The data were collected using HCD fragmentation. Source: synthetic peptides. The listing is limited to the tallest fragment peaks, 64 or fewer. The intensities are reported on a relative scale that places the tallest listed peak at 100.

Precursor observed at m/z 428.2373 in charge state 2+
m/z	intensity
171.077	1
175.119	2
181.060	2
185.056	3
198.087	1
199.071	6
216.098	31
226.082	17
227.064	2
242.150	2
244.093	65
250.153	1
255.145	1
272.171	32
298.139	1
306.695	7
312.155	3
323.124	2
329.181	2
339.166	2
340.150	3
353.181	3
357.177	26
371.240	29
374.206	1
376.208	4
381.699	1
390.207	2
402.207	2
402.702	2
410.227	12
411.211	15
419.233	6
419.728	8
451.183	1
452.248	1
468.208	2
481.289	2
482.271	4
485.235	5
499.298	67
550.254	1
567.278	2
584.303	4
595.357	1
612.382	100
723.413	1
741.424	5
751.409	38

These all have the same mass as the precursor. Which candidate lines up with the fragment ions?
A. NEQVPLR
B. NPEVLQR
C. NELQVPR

The answer is C, NELQVPR.

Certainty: very high, 99%
Ions assigned: 175.119 (y1) | 216.098 (a2) | 226.082 (b2-H2O) | 227.064 (b2-NH3) | 242.150 (internal LQ) | 244.093 (b2) | 250.153 (y4++) | 255.145 (y2-NH3) | 272.171 (y2) | 306.695 (y5++) | 329.181 (a3) | 339.166 (b3-H2O) | 340.150 (b3-NH3) | 357.177 (b3) | 371.240 (y3) | 419.233 (parent-H2O++) | 419.728 (parent-NH3++) | 468.208 (b4-NH3) | 481.289 (y4-H2O) | 482.271 (y4-NH3) | 485.235 (b4) | 499.298 (y4) | 567.278 (b5-NH3) | 584.303 (b5) | 595.357 (y5-NH3) | 612.382 (y5) | 723.413 (y6-H2O) | 741.424 (y6)